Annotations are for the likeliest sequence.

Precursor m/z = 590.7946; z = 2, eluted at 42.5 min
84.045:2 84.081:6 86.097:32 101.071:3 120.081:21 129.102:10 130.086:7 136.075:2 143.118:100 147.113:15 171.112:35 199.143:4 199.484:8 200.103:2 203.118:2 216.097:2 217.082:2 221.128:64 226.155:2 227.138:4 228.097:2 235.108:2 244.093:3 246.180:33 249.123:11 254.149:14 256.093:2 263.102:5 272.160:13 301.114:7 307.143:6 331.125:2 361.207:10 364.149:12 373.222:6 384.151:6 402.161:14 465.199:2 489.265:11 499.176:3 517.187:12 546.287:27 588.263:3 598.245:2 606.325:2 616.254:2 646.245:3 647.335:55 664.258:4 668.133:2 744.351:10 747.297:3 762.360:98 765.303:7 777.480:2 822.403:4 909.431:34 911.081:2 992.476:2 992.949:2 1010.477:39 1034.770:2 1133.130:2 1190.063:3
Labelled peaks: y1 +K = 147.11, y2 +V = 246.18, y3 +D = 361.21, y5 +GA = 489.27, y6 +G = 546.29, y7 +T = 647.34, y8 +D = 762.36, y9 +F = 909.43, y10 +T = 1010.48, b2 +GI = 171.11, b3 +T = 272.16, y1-H2O = 129.10, y1-NH3 = 130.09, y8-H2O = 744.35, y10-H2O = 992.48, b3-H2O = 254.15, a2 = 143.12, int TGG = 216.10, int DT = 217.08, int TF-CO = 221.13, int FD-CO = 235.11, int GAD = 244.09, int TF = 249.12, int FD = 263.10, int GGAD = 301.11, int DTGG = 331.13, int TFD = 364.15, int TFDT = 465.20, imm. K-NH3 = 84.08, imm. L/I = 86.10, imm. F = 120.08
Leading candidate: GITFDTGGADVK
Confidence in the match: high, 99%
PTMs: none
Molecular formula: C51H81N13O19
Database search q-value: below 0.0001
Observed mass: 1179.575 Da
Residues the ladder does not order: G1-I2, G8-A9

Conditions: Species: Schistosoma mansoni. The sample: material: esophageal fragment of adult worm; time: adult, 45 days after mouse infection. The protease used was trypsin. MS instrument: Q Exactive HF.